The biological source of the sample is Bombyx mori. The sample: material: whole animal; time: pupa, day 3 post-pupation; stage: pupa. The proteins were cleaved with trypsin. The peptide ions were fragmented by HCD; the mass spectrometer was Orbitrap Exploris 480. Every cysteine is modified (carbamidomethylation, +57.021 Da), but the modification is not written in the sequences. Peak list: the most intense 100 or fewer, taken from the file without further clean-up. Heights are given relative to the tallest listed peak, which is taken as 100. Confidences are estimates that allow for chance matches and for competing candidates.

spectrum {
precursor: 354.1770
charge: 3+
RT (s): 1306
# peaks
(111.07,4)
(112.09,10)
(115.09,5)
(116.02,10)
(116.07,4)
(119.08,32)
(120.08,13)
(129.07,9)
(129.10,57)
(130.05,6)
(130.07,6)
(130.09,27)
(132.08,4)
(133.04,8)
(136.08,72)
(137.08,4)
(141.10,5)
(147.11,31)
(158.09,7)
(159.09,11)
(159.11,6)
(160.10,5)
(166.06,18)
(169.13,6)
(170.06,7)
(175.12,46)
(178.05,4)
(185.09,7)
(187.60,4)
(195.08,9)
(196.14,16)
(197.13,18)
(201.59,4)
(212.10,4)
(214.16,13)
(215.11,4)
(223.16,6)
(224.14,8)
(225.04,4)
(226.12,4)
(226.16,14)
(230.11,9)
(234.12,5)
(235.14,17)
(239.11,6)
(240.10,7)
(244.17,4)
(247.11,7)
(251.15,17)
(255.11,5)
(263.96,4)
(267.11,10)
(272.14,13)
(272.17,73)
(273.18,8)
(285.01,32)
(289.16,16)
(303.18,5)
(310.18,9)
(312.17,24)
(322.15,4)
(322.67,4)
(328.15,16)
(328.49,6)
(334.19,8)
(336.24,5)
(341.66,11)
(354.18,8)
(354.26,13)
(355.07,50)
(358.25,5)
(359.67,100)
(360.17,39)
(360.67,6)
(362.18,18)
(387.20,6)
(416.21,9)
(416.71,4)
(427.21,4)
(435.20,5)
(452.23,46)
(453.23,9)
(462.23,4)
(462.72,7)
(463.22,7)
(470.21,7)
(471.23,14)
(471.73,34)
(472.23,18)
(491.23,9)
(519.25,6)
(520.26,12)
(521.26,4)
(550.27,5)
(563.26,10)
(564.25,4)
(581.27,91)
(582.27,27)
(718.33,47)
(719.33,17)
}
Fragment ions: 175.12 (y1 +R), 289.16 (y2 +N), 452.23 (y3 +Y), 581.27 (y4 +E), 718.33 (y5 +H), 359.67 (y5²⁺), 416.21 (y6²⁺ +I), 230.11 (b2 +TQ), 158.09 (y1-NH3), 272.14 (y2-NH3), 435.20 (y3-NH3), 563.26 (y4-H2O), 471.23 (y7-H2O²⁺), 471.73 (y7-NH3²⁺), 212.10 (b2-H2O), 354.18 (parent³⁺), 112.09 (Imm-R-NH3), 136.08 (Imm-Y), 137.08 (Imm-Y M+1), 360.17 (y5²⁺ M+1), 360.67 (y5²⁺ M+2), 416.71 (y6²⁺ M+1), 453.23 (y3 M+1), 472.23 (y7-NH3²⁺ M+1), 582.27 (y4 M+1), 719.33 (y5 M+1)
Best candidate: TQIHEYNR (confidence 99%)
Modifications: none | Molecular formula: C45H69N15O15 | Calculated mass: 1059.5098 Da | Matched intensity: 44% | Bond coverage: 6 of 7 | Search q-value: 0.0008